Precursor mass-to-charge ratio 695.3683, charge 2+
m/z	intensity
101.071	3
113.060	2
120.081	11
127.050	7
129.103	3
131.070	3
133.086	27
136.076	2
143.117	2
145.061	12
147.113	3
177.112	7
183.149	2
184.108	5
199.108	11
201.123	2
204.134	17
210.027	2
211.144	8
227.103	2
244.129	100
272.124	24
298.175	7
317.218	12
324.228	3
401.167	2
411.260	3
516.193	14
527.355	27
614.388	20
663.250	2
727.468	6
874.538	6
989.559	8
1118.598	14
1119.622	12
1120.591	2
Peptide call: (+57.02)-DVEDFLSPLLGK
Reliability: 0.60
Not ruled out: D(+57.02)VEDFLSPLLGK, probability 0.10
Positional isomers that this scan does not fully resolve.
Precursor neutral mass: 1388.722 Da
Annotated peaks for the first candidate: imm. F = 120.08; y1-18 = 129.10; a1 = 145.06; y1 = 147.11; int(PL-28) = 183.15; int(LS) = 201.12; y2 = 204.13; int(PL) = 211.14; a2 = 244.13; b2 = 272.12; int(LSP) = 298.18; y3 = 317.22; int(PLL) = 324.23; b3 = 401.17; int(LSPL) = 411.26; b4 = 516.19; y5 = 527.36; y6 = 614.39; y7 = 727.47; y8 = 874.54; y9 = 989.56; y10 = 1118.60

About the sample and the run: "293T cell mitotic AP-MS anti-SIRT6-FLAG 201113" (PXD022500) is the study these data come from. Organism: Homo sapiens. Sample details: strain: HEK293T; material: cells; treatment: paclitaxel (mitotic arrest); time: mitosis; medium: DMEM with 10% fetal bovine serum; extract: anti-FLAG immunoprecipitation, in-gel digest. The protease here was trypsin. The instrument was Q Exactive HF, and the fragmentation method was HCD.